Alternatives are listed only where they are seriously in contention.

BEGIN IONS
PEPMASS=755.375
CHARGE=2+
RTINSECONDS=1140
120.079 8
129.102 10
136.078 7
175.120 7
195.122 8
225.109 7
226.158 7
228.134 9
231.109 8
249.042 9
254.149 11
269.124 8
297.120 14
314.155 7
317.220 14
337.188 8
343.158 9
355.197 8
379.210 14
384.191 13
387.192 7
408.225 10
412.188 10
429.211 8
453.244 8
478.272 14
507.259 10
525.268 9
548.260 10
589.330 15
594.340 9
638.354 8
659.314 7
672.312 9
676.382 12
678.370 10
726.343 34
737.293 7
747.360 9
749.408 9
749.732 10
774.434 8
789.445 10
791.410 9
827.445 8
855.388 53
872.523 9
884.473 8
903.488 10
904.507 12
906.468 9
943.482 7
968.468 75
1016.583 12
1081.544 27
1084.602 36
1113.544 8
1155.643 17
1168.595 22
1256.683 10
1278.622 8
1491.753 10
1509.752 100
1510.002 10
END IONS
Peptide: LGGNSLLEC(mmts)VVFGR [90%]
PTMs: methylthio (MMTS) blocking on C9; Stretches of unproven order: L1-G3, C9-V10
Annotation: 120.08: Imm-F, 175.12: y1+, 228.13: b3+, 379.21: y3+, 412.19: b5-NH3+, 429.21: b5+, 478.27: y4+, 525.27: b6-NH3+, 638.35: b7-NH3+, 726.34: y6+, 855.39: y7+, 968.47: y8+, 1081.54: y9+, 1113.54: b11-H2O+, 1168.60: y10+, 1278.62: b12+, 1509.75: precursor+

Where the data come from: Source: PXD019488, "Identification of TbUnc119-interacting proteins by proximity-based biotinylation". The sample was prepared from Trypanosoma brucei. The sample: strain: procyclic form; material: cells; genotype: N-terminal BioID2 fusion of TbUnc119 (3HA-BioID2-TbUnc119), cumate-inducible; treatment: proximity biotinylation bait: TbUnc119; extract: streptavidin affinity-purified biotinylated proteins, on-bead trypsin digest. Cleavage enzyme: trypsin. These spectra were measured on TripleTOF 5600.